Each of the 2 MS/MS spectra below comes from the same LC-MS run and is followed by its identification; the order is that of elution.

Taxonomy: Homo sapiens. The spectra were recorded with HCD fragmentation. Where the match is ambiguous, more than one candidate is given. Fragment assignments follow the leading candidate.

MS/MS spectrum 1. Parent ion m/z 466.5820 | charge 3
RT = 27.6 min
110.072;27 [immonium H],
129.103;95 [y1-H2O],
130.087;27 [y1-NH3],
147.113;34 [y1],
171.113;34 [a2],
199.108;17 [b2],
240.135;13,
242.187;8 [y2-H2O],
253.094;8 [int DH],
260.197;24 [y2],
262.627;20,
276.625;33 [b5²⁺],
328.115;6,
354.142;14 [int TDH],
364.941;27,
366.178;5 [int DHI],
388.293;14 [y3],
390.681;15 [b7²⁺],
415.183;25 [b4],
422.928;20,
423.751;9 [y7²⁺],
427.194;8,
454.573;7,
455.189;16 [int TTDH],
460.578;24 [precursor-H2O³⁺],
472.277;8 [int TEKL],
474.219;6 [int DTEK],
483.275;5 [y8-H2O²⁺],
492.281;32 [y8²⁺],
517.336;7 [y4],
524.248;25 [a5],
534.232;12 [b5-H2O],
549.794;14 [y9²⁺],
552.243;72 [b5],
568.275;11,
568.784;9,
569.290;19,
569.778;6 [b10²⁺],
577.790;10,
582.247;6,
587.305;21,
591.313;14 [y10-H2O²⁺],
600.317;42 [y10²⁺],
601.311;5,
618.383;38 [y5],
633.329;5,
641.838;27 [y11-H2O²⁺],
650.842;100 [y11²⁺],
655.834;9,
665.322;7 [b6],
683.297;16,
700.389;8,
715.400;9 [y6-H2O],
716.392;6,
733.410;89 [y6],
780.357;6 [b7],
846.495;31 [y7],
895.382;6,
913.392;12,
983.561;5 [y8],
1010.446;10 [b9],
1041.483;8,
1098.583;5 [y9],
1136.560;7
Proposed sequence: PTTDHIDTEKLK
Conf.: 99%
Alternative assignments: none
Elemental formula: C60H100N16O22; Precursor mass error: +3.1 ppm; From protein: TIP41-like protein (TIPRL, O75663)

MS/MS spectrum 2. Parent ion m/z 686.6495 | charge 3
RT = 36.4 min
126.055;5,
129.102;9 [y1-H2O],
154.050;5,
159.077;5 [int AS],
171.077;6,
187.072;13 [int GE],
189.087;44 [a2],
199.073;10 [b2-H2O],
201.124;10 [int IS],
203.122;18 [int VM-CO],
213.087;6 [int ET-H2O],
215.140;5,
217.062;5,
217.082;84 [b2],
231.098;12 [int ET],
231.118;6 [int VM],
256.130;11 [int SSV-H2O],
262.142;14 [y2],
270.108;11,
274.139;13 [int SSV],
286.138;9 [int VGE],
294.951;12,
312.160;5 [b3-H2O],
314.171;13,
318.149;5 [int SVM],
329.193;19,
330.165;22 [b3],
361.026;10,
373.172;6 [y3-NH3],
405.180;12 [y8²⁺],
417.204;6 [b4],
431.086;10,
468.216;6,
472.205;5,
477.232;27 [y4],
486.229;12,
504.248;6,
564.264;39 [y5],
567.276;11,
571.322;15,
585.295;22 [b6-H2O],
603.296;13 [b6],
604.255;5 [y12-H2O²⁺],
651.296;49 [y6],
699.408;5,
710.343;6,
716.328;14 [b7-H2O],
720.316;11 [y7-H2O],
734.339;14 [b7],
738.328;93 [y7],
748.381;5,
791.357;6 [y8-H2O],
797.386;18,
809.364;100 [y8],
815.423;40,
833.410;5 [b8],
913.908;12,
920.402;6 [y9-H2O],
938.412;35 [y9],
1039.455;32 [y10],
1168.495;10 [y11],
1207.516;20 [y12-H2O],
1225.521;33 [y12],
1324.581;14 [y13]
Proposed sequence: SEISSVMVGETEASSSSQDK
Conf.: 99%
Alternative assignments: none
Elemental formula: C81H136N22O38S; Precursor mass error: +7.8 ppm; From protein: Serine/threonine-protein phosphatase 4 regulatory subunit 2 (PPP4R2, Q9NY27)